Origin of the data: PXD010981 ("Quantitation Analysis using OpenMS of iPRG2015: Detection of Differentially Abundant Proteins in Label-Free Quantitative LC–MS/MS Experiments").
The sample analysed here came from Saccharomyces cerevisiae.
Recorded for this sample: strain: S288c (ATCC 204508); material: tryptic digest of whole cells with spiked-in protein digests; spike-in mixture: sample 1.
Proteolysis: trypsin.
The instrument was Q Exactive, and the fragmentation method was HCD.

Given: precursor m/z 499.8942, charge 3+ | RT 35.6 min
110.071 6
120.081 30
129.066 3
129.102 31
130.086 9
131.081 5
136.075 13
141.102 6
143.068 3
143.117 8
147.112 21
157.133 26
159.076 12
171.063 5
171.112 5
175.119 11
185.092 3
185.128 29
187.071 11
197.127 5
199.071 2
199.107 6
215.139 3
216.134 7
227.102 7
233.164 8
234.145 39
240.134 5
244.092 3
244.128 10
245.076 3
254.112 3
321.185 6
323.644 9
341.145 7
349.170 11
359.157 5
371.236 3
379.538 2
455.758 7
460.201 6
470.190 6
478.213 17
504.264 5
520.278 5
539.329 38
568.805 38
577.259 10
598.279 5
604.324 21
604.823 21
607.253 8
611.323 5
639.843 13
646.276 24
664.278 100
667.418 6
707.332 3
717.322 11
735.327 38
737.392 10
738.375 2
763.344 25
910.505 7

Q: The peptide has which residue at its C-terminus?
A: K (lysine).

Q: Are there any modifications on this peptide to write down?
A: Nope.

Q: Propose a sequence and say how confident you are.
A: KDGFESAVGEEDSK
Confidence: 99%
Competing matches: none close

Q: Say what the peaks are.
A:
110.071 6 ?
120.081 30 Imm-F
129.066 3 ?
129.102 31 y(1)-H2O
130.086 9 y(1)-NH3
131.081 5 int(SA-CO)
136.075 13 ?
141.102 6 ?
143.068 3 ?
143.117 8 int(AV-CO)
147.112 21 y(1)
157.133 26 ?
159.076 12 int(SA)
171.063 5 ?
171.112 5 int(AV)
175.119 11 ?
185.092 3 ?
185.128 29 ?
187.071 11 int(GE)
197.127 5 ?
199.071 2 ?
199.107 6 ?
215.139 3 ?
216.134 7 a(2)
227.102 7 b(2)-NH3
233.164 8 ?
234.145 39 y(2)
240.134 5 ?
244.092 3 ?
244.128 10 b(2)
245.076 3 int(ED)
254.112 3 ?
321.185 6 ?
323.644 9 b(6)-H2O++
341.145 7 ?
349.170 11 y(3)
359.157 5 ?
371.236 3 ?
379.538 2 ?
455.758 7 ?
460.201 6 y(4)-H2O
470.190 6 ?
478.213 17 y(4)
504.264 5 ?
520.278 5 ?
539.329 38 ?
568.805 38 ?
577.259 10 b(5)
598.279 5 ?
604.324 21 ?
604.823 21 ?
607.253 8 y(5)
611.323 5 ?
639.843 13 ?
646.276 24 b(6)-H2O
664.278 100 y(6)
667.418 6 ?
707.332 3 a(7)
717.322 11 b(7)-H2O
735.327 38 b(7)
737.392 10 ?
738.375 2 ?
763.344 25 y(7)
910.505 7 ?

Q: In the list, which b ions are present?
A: b2, b5 and b7.

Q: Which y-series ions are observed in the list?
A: y1, y2, y3, y4, y5, y6 and y7.